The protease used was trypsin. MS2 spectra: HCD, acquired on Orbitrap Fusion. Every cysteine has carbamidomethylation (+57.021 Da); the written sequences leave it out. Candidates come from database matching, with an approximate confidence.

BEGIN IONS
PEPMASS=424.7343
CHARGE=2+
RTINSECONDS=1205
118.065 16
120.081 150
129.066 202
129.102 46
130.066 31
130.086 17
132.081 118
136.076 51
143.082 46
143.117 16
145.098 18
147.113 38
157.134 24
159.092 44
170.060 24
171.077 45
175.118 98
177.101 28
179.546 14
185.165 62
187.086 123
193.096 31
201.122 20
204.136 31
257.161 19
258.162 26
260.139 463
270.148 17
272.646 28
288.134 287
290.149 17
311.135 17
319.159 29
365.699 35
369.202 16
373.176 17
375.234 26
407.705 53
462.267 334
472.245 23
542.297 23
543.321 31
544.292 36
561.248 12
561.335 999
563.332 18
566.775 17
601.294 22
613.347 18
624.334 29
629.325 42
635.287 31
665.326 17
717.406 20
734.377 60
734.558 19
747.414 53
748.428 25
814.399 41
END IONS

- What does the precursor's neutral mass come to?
  The value is 847.454 Da, the product of (m/z − 1.00728) and 2.

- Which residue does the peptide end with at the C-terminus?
  Arginine, i.e. R.

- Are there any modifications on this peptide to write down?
  No.

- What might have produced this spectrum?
  1) TWVSTVR (95%)

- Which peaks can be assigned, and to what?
  159.092 [imm(W)] | 175.118 [y(1)] | 201.122 [int TV] | 257.161 [y(2)-17] | 260.139 [a(2)] | 288.134 [b(2)] | 365.699 [y(6)-17^2] | 375.234 [y(3)] | 462.267 [y(4)] | 543.321 [y(5)-18] | 561.335 [y(5)] | 747.414 [y(6)]

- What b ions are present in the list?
  b2.

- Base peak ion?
  The peak at m/z 561.335 is assigned to y(5), which represents the last 5 residues (VSTVR), charge 1+.

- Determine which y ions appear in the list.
  y1, y3, y4, y5 and y6.

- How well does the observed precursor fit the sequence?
  Calculated m/z 424.7349 implies an error of -1.4 ppm.